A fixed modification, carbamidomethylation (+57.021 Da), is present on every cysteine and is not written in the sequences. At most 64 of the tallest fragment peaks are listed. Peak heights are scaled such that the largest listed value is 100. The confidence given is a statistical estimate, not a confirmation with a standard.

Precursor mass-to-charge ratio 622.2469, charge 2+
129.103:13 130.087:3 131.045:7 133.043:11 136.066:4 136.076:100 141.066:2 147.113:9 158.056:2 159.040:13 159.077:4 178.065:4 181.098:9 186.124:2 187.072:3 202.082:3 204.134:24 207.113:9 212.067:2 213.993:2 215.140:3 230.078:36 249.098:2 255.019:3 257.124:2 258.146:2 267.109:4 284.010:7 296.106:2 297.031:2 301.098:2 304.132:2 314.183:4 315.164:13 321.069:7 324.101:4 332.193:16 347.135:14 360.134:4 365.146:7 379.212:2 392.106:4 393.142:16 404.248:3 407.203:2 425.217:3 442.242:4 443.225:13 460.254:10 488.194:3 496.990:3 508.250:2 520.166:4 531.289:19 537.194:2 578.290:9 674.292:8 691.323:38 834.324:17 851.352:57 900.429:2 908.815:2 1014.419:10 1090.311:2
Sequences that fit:
#1 [Carbamyl]-DAYCCAQQGK (secure)
Protein match: DNA polymerase epsilon subunit 4 (POLE4, Q9NR33)
Protein positions: 81-90
Species: Homo sapiens
Order taken from the database: none
Fragment matches: [(147.113, "y1 +K"), (204.134, "y2 +G"), (332.193, "y3 +Q"), (460.254, "y4 +Q"), (531.289, "y5 +A"), (691.323, "y6 +C"), (851.352, "y7 +C"), (1014.419, "y8 +Y"), (159.040, "b1 +[Carbamyl]-D"), (230.078, "b2 +A"), (393.142, "b3 +Y"), (129.103, "y1-18"), (130.087, "y1-17"), (186.124, "y2-18"), (314.183, "y3-18"), (315.164, "y3-17"), (442.242, "y4-18"), (443.225, "y4-17"), (674.292, "y6-17"), (834.324, "y7-17"), (212.067, "b2-18"), (131.045, "a1"), (202.082, "a2"), (365.146, "a3"), (257.124, "internal QQ"), (296.106, "internal YC-28"), (321.069, "internal CC"), (324.101, "internal YC"), (360.134, "internal CAQ"), (392.106, "internal CCA"), (488.194, "internal CAQQ"), (520.166, "internal CCAQ"), (133.043, "imm C(cam)"), (136.076, "imm Y")]

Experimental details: Sample source (organism): Homo sapiens. Conditions of this sample: strain: HEK293T; material: cells; method: Q Exactive, data-dependent MS/MS. The digest was prepared with trypsin. Dissociation method: HCD.